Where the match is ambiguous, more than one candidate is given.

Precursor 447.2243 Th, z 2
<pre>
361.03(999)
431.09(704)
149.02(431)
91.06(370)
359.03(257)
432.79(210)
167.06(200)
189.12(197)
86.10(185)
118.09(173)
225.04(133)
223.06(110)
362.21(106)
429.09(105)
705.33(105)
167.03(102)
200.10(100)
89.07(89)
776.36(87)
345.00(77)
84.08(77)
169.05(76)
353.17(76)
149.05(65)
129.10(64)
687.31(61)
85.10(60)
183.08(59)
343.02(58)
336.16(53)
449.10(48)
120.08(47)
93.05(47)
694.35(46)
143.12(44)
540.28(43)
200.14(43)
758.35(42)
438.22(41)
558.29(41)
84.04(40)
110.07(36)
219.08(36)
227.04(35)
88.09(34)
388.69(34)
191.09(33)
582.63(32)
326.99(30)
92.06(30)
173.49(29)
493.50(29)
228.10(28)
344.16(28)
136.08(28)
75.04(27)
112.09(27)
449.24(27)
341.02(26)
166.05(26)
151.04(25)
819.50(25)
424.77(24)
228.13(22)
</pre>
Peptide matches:
* AQSGTIM[Oxidation]AV | very strong
Mods: oxidation on M7
Chemical formula: C36H64N10O14S
Monoisotopic mass: 892.4324 Da
Explained intensity: 20%
Backbone bonds with an ion: 6 of 8
Protein's organism: Homo sapiens
Precursor neutral mass: 892.434 Da
Fragment ions: 84.04 is Imm-Q-NH3, 86.10 is Imm-L/I, 118.09 is y(1), 183.08 is b(2)-NH3, 189.12 is y(2), 200.10 is b(2), 336.16 is y(3), 344.16 is b(4), 438.22 is precursor-H2O++, 449.24 is y(4), 540.28 is b(6)-H2O, 558.29 is b(6), 687.31 is b(7)-H2O, 694.35 is y(7), 705.33 is b(7), 758.35 is b(8)-H2O, 776.36 is b(8)

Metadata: The sample derives from Homo sapiens. Conditions of this sample: run type: fraction series; strain: SK-N-MC expressing HLA-A*02:01; material: cells; health: Ewing sarcoma; treatment: interferon gamma; dose: 100 IU/mL; time: 24 h; extract: HLA class I peptides (bb7.2 immunoprecipitation); fraction: 6. The workflow contained no protease digestion step. Instrument and fragmentation method: Orbitrap Fusion, HCD.